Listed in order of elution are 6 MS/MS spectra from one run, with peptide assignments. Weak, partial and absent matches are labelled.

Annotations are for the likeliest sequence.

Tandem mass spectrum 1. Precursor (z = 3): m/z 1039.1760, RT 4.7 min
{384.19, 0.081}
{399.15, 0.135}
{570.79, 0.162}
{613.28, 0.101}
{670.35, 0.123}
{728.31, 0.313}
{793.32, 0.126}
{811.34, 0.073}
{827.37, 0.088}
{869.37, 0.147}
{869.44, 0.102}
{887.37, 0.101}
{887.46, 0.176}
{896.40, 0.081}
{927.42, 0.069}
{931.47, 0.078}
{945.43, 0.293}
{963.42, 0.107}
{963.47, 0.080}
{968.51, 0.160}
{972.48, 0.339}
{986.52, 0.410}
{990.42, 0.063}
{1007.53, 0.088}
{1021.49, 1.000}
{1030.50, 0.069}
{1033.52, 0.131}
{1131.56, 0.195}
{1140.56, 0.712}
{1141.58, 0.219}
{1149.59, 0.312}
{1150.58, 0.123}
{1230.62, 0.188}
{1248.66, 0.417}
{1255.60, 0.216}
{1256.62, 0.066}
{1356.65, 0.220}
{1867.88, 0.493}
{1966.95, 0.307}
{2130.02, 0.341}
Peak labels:
384.19,y3+
972.48,y9+
1140.56,y11+
570.79,y11++
1255.60,y12+
1356.65,y13+
1867.88,y18+
1966.95,y19+
2130.02,y20+
1150.58,y22++
887.46,b9+
986.52,b10+
1149.59,b11+
1248.66,b12+
670.35,b7-H2O+
869.44,b9-H2O+
968.51,b10-H2O+
1131.56,b11-H2O+
1230.62,b12-H2O+
1033.52,prec-NH3+++
399.15,int(PADD)
613.28,int(PADDLT)
First choice: EGSITSIQAVYVPADDLTDPAPATTFAHLD
How sure: strong, 90%
Runners-up: none
Theoretical neutral mass: 3114.5033 Da

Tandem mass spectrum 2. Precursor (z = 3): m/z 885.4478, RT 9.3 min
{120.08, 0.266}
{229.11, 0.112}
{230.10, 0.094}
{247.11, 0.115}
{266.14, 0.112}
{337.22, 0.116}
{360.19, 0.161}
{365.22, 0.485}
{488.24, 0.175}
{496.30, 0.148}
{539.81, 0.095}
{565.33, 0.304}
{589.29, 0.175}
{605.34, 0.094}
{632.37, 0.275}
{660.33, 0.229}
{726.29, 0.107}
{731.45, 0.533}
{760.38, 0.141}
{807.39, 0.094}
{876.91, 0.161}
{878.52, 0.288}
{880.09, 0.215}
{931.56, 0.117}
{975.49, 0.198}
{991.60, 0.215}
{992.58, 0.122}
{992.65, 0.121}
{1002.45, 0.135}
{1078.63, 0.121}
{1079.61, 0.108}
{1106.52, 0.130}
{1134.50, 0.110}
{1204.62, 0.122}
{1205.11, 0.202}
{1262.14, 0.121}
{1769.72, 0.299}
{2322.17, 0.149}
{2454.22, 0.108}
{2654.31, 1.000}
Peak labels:
360.19,y3+
488.24,y4+
589.29,y5+
660.33,y6+
1134.50,y10+
2454.22,y24+
565.33,b6+
931.56,b10+
1078.63,b11+
229.11,y2-NH3+
365.22,int(VPPA)
120.08,imm(F)
First choice: TVPPAVPGIVFLSGGQSEEEATQNLN
How sure: strong, 90%
Runners-up: none
Theoretical neutral mass: 2653.3235 Da

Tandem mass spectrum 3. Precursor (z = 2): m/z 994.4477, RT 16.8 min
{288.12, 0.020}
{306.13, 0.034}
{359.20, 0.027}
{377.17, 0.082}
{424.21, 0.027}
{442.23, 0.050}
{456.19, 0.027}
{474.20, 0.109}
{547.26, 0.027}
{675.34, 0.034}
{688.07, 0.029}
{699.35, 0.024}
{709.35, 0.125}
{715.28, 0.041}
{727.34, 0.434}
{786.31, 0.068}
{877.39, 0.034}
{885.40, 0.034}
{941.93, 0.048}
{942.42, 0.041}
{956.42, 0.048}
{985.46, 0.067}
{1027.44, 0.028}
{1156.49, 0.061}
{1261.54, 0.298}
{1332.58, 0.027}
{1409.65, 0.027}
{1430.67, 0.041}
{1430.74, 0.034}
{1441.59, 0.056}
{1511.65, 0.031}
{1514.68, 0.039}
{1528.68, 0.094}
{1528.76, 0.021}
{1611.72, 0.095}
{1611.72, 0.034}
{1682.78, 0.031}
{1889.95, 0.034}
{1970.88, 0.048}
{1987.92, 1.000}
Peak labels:
306.13,y3+
377.17,y4+
675.34,y8+
1261.54,y13+
1514.68,y16+
474.20,b4+
727.34,b7+
1441.59,b14+
1611.72,b16+
1682.78,b17+
288.12,y3-H2O+
456.19,b4-H2O+
709.35,b7-H2O+
699.35,a7+
First choice: M(ox)TPQPGVPAEEC(cam)GAAVAAES
How sure: moderate, 80%
Runners-up: other (very weak, 20%)

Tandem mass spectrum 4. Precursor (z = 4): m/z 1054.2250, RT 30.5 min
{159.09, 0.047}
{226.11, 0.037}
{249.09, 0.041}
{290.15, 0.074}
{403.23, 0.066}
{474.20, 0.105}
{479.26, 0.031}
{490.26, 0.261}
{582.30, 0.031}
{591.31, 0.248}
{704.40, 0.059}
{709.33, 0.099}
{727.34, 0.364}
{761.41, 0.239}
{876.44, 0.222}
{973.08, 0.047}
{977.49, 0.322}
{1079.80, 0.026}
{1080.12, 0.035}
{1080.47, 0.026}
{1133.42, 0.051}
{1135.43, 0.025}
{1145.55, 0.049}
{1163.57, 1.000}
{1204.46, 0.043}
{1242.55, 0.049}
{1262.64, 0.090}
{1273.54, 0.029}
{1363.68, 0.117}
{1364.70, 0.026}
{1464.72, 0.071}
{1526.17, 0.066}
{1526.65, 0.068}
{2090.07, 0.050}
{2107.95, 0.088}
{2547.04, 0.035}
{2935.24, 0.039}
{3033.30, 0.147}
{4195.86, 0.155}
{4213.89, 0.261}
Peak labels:
290.15,y2+
403.23,y3+
490.26,y4+
591.31,y5+
704.40,y6+
761.41,y7+
876.44,y8+
977.49,y9+
1163.57,y10+
582.30,y10++
1262.64,y11+
1363.68,y12+
1464.72,y13+
249.09,b2+
474.20,b4+
727.34,b7+
1145.55,y10-H2O+
709.33,b7-H2O+
2547.04,b24-NH3+
2935.24,b27-NH3+
3033.30,b28-H2O+
159.09,imm(W)
First choice: M(ox)TPQPGVPAEEC(gsh)GAAVAAESSTGTWTTVWTDGLTSLDR
How sure: very weak, 30%
Runners-up: other (moderate, 70%)

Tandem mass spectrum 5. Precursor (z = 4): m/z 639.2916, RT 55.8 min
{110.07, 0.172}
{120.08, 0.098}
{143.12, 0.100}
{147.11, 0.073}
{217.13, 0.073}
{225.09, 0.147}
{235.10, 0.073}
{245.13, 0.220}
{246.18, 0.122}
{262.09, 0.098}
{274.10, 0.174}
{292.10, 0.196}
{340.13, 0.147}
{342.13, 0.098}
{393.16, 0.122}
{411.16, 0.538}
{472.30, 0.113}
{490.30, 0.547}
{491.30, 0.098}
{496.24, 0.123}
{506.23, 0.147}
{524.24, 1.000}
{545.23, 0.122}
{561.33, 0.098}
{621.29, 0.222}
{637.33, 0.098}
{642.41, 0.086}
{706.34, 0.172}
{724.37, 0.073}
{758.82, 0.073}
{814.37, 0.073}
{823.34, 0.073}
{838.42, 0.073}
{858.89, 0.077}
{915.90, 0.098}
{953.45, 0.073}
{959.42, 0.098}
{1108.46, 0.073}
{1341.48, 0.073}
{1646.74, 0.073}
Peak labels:
147.11,y1+
246.18,y2+
490.30,y4+
858.89,y13++
915.90,y14++
959.42,y15++
340.13,b3+
411.16,b4+
524.24,b5+
637.33,b6+
724.37,b7+
838.42,b8+
472.30,y4-H2O+
393.16,b4-H2O+
506.23,b5-H2O+
217.13,int(PF-CO)
245.13,int(PF)
262.09,int(C(cam)T)
274.10,int(SDA)
110.07,imm(H)
120.08,imm(F)
First choice: HSDAIISNASC(cam)TTNC(gsh)LAPFVK
How sure: moderate, 80%
Runners-up: other (very weak, 20%)

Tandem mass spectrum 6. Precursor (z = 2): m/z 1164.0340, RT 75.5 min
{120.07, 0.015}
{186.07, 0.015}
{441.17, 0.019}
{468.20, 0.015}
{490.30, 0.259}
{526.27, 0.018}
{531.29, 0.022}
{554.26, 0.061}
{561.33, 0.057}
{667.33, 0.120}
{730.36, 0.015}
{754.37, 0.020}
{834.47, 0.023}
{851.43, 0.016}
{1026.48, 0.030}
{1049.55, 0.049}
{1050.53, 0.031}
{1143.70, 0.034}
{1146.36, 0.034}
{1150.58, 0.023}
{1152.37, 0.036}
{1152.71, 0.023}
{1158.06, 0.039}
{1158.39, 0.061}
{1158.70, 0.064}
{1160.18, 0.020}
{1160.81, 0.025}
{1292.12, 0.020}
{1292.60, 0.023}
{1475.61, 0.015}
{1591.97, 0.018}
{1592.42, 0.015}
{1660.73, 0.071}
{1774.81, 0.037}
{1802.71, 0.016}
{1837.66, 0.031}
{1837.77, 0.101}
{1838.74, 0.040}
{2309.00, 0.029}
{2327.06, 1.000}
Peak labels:
490.30,y4+
561.33,y5+
1049.55,y9+
1150.58,y10+
1660.73,y15+
441.17,b4+
554.26,b5+
667.33,b6+
754.37,b7+
1026.48,b10+
1837.77,b17+
1475.61,b14-H2O+
2327.06,prec+
First choice: HSDTIISNASC(triox)TTNC(cam)LAPFVK
How sure: weak, 40%
Runners-up: other (weak, 60%)

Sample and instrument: The sample: organism: Physcomitrella patens. Protease: trypsin. Mass spectrometer used: TripleTOF 5600.